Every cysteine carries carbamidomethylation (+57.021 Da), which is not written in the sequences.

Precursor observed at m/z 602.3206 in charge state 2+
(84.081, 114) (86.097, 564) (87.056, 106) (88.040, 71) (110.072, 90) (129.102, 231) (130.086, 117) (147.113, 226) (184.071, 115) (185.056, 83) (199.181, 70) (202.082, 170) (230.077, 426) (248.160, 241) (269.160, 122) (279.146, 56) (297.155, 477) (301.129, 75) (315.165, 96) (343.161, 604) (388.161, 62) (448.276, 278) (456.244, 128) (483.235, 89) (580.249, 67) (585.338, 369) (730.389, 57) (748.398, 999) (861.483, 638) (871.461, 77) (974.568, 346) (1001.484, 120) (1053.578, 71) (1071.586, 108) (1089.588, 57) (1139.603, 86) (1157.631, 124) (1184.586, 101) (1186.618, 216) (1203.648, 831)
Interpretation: NS(+27.99)LIYHSITK
Conf.: 0.50
Other possibilities: (+27.99)-NSLIYHSITK, 0.40
The site of the modification is ambiguous.
Measured neutral mass: 1202.627 Da
Fragment assignments, taking the likeliest candidate:
  748.398 y6
  861.483 y7
  343.161 b3
  86.097 immonium L/I
  230.077 b2
  585.338 y5
  974.568 y8
  448.276 y4
  248.160 y2
  129.102 y1-18
  147.113 y1
  202.082 a2
  456.244 b4
  130.086 y1-17
  84.081 immonium K-17
  1071.586 y9-18
  87.056 a1
  315.165 a3
  110.072 immonium H
  301.129 YH internal
  388.161 YHS internal
  1089.588 y9
  730.389 y6-18

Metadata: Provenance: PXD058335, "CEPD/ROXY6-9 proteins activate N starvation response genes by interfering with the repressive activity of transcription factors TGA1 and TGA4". Taxonomy: Arabidopsis thaliana. Recorded for this sample: strain: Col-0; material: root; treatment: biotin 150 µM, 1 h; extract: streptavidin pull-down of biotinylated proteins. For digestion, trypsin was used. Measured on Q Exactive HF. The peak lists were processed by MaxQuant, which moves fragments of known charge to their 1+ m/z.